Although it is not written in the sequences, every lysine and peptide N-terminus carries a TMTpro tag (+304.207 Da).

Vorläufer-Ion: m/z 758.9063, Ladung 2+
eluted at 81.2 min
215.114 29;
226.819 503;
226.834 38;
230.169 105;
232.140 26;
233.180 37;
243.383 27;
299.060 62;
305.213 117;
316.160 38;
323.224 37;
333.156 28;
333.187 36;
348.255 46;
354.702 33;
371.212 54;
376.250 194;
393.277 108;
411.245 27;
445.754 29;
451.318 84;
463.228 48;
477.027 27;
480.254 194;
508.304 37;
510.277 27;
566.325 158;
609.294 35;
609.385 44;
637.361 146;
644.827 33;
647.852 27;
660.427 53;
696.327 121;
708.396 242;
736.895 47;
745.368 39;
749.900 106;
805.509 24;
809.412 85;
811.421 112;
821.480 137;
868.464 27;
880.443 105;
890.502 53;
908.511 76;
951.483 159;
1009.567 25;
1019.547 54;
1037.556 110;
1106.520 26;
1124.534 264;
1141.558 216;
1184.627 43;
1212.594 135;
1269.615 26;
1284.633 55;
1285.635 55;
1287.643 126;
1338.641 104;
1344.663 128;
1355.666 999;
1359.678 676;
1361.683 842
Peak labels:
y2 +GR: 232.140
y3 +T: 333.187
y4 +F: 480.254
y5 +E: 609.294
y6 +S: 696.327
y7 +L: 809.412
y8 +A: 880.443
y9 +A: 951.483
y10 +W[Trp->Kynurenin]: 1141.558
b1 +A: 376.250
b2 +W[Trp->Kynurenin]: 566.325
b3 +A: 637.361
b4 +A: 708.396
b5 +L: 821.480
b6 +S: 908.511
b7 +E: 1037.556
b8 +F: 1184.627
y2-NH3: 215.114
y3-NH3: 316.160
y4-NH3: 463.228
y10-NH3: 1124.534
b6-H2O: 890.502
b7-H2O: 1019.547
a1: 348.255
parent-H2O^2+: 749.900
int W[Trp->Kynurenin]AA: 333.156
tag ion: 305.213
Suggested sequence: AW[Trp->Kynurenin]AALSEFTGR (fairly confident)
Modified residues: oxidation to kynurenine on W2; Matched intensity: 37%; Observed mass: 1515.798 Da; Order taken from the database: G10-R11

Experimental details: The protease used was trypsin. Instrument of acquisition: Orbitrap Fusion Lumos.